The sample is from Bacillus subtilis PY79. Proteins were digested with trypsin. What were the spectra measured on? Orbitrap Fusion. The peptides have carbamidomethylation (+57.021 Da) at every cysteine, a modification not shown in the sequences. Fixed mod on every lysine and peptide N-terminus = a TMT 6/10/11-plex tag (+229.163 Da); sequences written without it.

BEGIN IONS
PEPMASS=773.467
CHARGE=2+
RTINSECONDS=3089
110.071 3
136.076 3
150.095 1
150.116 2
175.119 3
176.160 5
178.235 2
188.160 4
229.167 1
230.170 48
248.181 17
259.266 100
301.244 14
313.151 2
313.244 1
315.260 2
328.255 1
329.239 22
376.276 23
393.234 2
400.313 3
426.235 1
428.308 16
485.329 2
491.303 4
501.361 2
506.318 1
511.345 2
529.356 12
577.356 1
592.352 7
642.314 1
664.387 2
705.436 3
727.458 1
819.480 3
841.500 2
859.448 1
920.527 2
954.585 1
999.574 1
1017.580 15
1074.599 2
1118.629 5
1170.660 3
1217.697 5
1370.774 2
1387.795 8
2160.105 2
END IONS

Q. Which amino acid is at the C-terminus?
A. K, lysine.

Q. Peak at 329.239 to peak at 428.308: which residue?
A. The gap comes to 99.069. The residue that fits is valine (V), residue mass 99.068.

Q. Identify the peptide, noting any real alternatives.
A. VVTPTNLTDK
Probability correct: 99%

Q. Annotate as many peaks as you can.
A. cleaved tag (230.17); a1 (301.24); internal PTN (313.15); b1 (329.24); y1 (376.28); a2 (400.31); internal PTNL (426.24); b2 (428.31); y2 (491.30); a3 (501.36); b3-H2O (511.35); b3 (529.36); y3 (592.35); internal PTNLTD (642.31); y4 (705.44); b5 (727.46); y5 (819.48); b6 (841.50); y6 (920.53); b7 (954.59); y7-H2O (999.57); y7 (1017.58); y8 (1118.63); b9 (1170.66); y9 (1217.70)

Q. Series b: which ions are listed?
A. b1, b2, b3, b5, b6, b7 and b9.

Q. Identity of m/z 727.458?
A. Assignment for m/z 727.458: b5, i.e. the first 5 residues (VVTPT), charge 1+.